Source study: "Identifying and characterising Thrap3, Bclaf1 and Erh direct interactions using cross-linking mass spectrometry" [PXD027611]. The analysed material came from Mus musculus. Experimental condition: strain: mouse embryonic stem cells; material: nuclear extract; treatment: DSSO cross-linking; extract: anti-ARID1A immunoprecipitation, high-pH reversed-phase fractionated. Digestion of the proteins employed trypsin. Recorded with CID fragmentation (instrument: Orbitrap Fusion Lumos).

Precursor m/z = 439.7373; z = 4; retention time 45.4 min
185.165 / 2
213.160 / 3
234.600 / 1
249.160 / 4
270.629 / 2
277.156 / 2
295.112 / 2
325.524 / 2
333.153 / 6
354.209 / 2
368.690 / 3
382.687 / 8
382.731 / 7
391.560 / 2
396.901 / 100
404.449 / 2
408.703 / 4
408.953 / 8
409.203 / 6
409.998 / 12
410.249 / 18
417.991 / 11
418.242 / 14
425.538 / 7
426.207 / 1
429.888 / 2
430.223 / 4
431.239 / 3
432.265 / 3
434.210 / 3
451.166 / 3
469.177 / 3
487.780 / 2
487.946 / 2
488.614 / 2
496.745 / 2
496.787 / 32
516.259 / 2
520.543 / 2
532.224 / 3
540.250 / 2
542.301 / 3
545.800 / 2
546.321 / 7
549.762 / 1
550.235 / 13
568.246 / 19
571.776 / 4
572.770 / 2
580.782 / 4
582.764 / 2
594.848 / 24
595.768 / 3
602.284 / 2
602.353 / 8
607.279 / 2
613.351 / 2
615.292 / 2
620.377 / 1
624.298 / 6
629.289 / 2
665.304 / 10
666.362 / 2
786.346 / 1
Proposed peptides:
- MYSSVPVEVPLNHKR (0.99)
Modified residues: none; Chemical formula: C78H126N22O22S; Theoretical neutral mass: 1754.9138 Da; Matched intensity: 55%; From protein: U11/U12 small nuclear ribonucleoprotein 48 kDa protein (Snrnp48, Q9D361); Taxon: Mus musculus; Observed mass: 1754.920 Da; Order taken from the database: P10-R15
Annotation: 396.901 (y10+++), 496.787 (y8++), 594.848 (y10++), 568.246 (b5), 550.235 (b5-H2O), 665.304 (b6), 546.321 (y9++), 382.731 (y6++), 542.301 (y14+++), 432.265 (y7++), 469.177 (b4), 451.166 (b4-H2O), 487.946 (y13+++), 540.250 (a5), 295.112 (b2), 487.780 (y8-H2O++)